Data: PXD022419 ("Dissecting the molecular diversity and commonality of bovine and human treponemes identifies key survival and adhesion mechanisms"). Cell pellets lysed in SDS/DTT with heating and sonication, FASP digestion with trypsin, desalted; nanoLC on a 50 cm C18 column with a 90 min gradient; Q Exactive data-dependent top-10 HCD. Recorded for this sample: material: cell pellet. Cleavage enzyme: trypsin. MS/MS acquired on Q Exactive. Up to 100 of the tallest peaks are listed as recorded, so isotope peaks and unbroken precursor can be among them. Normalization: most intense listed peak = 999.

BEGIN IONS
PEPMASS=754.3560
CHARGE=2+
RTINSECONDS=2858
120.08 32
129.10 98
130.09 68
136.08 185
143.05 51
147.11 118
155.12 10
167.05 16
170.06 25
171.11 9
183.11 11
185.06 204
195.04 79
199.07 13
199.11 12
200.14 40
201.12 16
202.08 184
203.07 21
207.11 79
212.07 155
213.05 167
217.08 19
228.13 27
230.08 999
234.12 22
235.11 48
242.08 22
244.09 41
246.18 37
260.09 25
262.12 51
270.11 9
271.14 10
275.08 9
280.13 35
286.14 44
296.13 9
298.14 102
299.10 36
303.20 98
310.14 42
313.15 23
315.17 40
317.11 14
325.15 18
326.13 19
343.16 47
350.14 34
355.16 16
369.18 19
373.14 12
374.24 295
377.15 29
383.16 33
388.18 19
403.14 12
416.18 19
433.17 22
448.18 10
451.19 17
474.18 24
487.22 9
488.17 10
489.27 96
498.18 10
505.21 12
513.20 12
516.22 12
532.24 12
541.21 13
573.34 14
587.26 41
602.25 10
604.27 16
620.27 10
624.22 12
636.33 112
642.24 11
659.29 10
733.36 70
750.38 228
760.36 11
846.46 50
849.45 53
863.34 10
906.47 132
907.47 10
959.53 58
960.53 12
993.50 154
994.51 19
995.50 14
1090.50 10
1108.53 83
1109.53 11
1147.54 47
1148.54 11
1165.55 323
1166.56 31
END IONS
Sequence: DNIGDSGVNFDAGVK (0.99)
Modified residues: none
Calculated monoisotopic mass: 1506.6951 Da
Error: +1.6 ppm
Bond coverage: 13 of 14
Protein match: Major surface protein (FUT82_13720, A0AAE6IVI7)
Protein positions: 217-231
Neutral mass: 1506.697 Da
Stretches of unproven order: D1-N2
Annotation:
mz,ion
147.11,y1
246.18,y2
303.20,y3
374.24,y4
489.27,y5
636.33,y6
750.38,y7
849.45,y8
906.47,y9
993.50,y10
1108.53,y11
1165.55,y12
230.08,b2
343.16,b3
129.10,y1-H2O
130.09,y1-NH3
1147.54,y12-H2O
212.07,b2-H2O
213.05,b2-NH3
325.15,b3-H2O
326.13,b3-NH3
383.16,b4-NH3
498.18,b5-NH3
202.08,a2
315.17,a3
171.11,internal IG
185.06,internal DS-H2O
200.14,internal NI-CO
203.07,internal DS
228.13,internal NI
234.12,internal NF-CO
242.08,internal GDS-H2O
244.09,internal DAG
260.09,internal GDS
262.12,internal NF
271.14,internal GVN
286.14,internal IGD
317.11,internal GDSG
377.15,internal NFD
448.18,internal NFDA
120.08,Imm-F
907.47,y9+i
994.51,y10+i
1109.53,y11+i
1148.54,y12-H2O+i
1166.56,y12+i
Likely co-fragmented peptide: YADTVIIC(+57.02)NQALK (2+), giving b2 235.11, b3 350.14, b4 451.19, y5 573.34, y8 959.53